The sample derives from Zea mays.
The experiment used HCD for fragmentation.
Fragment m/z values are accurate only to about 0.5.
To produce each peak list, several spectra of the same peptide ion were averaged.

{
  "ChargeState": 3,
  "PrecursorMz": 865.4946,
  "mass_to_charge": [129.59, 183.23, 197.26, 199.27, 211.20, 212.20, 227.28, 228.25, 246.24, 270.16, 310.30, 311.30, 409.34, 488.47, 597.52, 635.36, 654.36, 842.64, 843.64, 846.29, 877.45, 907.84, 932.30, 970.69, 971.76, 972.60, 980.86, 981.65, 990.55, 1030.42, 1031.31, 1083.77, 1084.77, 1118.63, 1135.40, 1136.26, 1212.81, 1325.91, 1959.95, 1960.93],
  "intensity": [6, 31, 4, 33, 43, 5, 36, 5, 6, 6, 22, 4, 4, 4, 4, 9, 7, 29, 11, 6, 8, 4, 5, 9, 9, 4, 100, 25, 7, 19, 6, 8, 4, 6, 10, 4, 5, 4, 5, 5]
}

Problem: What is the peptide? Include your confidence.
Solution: IIVPIVPGDYSDLELKPTGVLEVK
Certainty: 0.99

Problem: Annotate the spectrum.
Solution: 199.27 [a2] | 227.28 [b2] | 246.24 [y2] | 488.47 [y4] | 635.36 [b12++] | 842.64 [y8] | 843.64 [y8 13C] | 846.29 [y15++] | 932.30 [y17++] | 970.69 [y9] | 971.76 [y18-H2O++] | 980.86 [y18++] | 1030.42 [y19++] | 1083.77 [y10] | 1084.77 [y10 13C] | 1135.40 [y21++] | 1212.81 [y11] | 1325.91 [y12]